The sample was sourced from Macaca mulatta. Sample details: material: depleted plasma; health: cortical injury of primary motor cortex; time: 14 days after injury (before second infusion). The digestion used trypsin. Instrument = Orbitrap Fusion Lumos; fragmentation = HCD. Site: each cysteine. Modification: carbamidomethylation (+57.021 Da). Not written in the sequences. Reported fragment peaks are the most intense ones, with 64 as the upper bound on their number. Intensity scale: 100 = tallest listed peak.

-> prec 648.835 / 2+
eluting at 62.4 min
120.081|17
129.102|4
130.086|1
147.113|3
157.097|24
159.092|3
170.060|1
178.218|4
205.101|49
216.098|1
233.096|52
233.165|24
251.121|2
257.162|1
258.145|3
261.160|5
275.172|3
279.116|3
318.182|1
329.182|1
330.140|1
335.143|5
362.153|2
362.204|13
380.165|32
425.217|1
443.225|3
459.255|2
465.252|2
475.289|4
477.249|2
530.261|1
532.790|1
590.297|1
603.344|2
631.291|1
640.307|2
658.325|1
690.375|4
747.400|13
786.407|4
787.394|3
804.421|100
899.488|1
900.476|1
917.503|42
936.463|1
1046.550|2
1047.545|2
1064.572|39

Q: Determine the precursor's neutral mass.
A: 1295.655 Da = 2 × (m/z − 1.00728).

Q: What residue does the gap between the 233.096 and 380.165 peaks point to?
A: The gap equals 147.069 and corresponds to phenylalanine (F), which has a residue mass of 147.068.

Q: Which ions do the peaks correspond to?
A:
mz,ion
147.113,y1
275.172,y2
362.204,y3
475.289,y4
603.344,y5
690.375,y6
747.400,y7
804.421,y8
917.503,y9
459.255,y9++
1064.572,y10
532.790,y10++
233.096,b2
380.165,b3
129.102,y1-H2O
130.086,y1-NH3
257.162,y2-H2O
258.145,y2-NH3
786.407,y8-H2O
787.394,y8-NH3
899.488,y9-H2O
900.476,y9-NH3
1046.550,y10-H2O
1047.545,y10-NH3
362.153,b3-H2O
205.101,a2
216.098,int(SQ)
233.165,int(FI-CO)
251.121,int(MF-CO)
261.160,int(FI)
279.116,int(MF)
318.182,int(FIG)
329.182,int(SQL)
330.140,int(GGSQ)
120.081,imm. F

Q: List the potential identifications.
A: TMFIGGSQLSQK
Confidence: confident

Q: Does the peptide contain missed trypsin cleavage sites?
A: No missed cleavages.